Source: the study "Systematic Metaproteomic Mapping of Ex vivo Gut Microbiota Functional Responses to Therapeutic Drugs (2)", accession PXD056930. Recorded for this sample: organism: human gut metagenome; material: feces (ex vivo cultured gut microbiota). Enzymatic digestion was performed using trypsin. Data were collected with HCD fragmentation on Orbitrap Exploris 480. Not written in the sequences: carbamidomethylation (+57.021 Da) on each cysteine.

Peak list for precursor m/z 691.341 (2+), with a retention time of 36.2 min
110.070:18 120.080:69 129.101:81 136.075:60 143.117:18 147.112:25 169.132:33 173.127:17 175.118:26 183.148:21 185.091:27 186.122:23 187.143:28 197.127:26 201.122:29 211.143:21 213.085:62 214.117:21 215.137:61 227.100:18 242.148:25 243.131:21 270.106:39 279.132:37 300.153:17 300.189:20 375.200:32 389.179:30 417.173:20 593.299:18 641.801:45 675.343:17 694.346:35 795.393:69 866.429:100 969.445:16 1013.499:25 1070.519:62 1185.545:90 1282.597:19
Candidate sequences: {"VPDGFATTAEAFR": "secure, 99%"}
Elemental formula: C62H92N16O20; Calculated mass: 1380.6674 Da; Intensity explained: 54%; Backbone bonds with an ion: 9 of 12; Precursor neutral mass: 1380.667 Da
Peak identities: immonium F = 120.080, a2 = 169.132, y1 = 175.118, int PD-CO = 185.091, b2 = 197.127, int PD = 213.085, int PDG = 270.106, int PDGF = 417.173, y5 = 593.299, y12++ = 641.801, y6 = 694.346, y7 = 795.393, y8 = 866.429, y9 = 1013.499, y10 = 1070.519, y11 = 1185.545, y12 = 1282.597